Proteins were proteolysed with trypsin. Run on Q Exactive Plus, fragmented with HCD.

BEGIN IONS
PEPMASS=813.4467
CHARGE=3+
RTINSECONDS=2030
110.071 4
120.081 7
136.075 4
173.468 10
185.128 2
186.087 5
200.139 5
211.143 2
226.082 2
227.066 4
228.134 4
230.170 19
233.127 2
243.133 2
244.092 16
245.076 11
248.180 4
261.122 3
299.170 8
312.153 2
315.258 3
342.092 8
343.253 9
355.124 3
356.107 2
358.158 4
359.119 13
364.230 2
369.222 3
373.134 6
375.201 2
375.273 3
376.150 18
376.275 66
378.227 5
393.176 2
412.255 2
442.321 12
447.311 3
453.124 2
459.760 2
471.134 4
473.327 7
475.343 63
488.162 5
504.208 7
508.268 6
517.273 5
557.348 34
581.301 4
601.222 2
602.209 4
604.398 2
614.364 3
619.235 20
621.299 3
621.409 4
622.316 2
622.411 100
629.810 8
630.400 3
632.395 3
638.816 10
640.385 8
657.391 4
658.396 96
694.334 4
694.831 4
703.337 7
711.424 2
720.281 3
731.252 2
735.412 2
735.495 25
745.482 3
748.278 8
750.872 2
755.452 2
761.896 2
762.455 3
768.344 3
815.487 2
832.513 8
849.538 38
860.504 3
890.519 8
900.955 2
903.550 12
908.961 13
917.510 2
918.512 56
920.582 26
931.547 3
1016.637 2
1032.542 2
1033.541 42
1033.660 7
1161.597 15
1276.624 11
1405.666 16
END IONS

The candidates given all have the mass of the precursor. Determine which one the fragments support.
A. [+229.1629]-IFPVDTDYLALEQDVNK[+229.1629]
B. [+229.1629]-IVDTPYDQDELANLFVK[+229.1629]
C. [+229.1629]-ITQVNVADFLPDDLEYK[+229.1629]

(B)
The b and y ions that match come to 2 for A, 17 for B and 2 for C.

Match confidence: 99%
Annotated peaks: imm F 120.081 | imm Y 136.075 | internal-LA 185.128 | internal-AN 186.087 | internal-NL-CO 200.139 | internal-DE-H2O 227.066 | internal-NL 228.134 | cleaved tag 230.170 | internal-PY-CO 233.127 | internal-EL 243.133 | internal-DQ 244.092 | internal-DE 245.076 | internal-PY 261.122 | internal-LAN 299.170 | a1 315.258 | b1 343.253 | internal-QDE-H2O 355.124 | internal-DEL 358.158 | internal-DQD 359.119 | internal-QDE 373.134 | internal-NLF 375.201 | internal-PYD 376.150 | y1 376.275 | internal-LANL 412.255 | b2 442.321 | y2 475.343 | internal-DQDE 488.162 | internal-PYDQ 504.208 | b3 557.348 | y3-H2O 604.398 | internal-PYDQD 619.235 | y3 622.411 | a4 630.400 | b4-H2O 640.385 | b4 658.396 | y4 735.495 | internal-PYDQDE 748.278 | b5 755.452 | y5-NH3 832.513 | y5 849.538 | a6 890.519 | y6-NH3 903.550 | b6 918.512 | y6 920.582 | y7-NH3 1016.637 | b7 1033.541 | y7 1033.660 | b8 1161.597 | b9 1276.624 | b10 1405.666